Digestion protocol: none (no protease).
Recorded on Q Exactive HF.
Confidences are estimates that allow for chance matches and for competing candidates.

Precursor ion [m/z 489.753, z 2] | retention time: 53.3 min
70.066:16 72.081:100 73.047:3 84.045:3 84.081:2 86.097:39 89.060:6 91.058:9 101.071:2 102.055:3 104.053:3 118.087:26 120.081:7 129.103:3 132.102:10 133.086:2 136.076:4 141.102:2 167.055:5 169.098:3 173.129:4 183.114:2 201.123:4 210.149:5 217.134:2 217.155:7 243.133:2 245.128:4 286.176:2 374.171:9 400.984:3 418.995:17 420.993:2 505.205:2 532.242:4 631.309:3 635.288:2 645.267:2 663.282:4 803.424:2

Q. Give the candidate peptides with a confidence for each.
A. MPFESAVVV
Match confidence: high
Other possibilities: none

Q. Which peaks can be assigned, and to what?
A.
- 118.087: y1 +V
- 217.155: y2 +V
- 505.205: b4
- 663.282: b6 +SA
- 645.267: b6-H2O
- 635.288: a6
- 217.134: internal-PF-CO
- 245.128: internal-PF
- 374.171: internal-PFE
- 532.242: internal-PFESA
- 631.309: internal-PFESAV
- 70.066: Imm-P
- 72.081: Imm-V
- 84.045: Imm-E-H2O
- 102.055: Imm-E
- 104.053: Imm-M
- 120.081: Imm-F

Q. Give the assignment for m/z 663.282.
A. The ion at m/z 663.282 is b6, corresponding to the first 6 residues (MPFESA), charge 1+.

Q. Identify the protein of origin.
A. TBC1 domain family member 9 (TBC1D9, Q6ZT07), residues 686 to 694.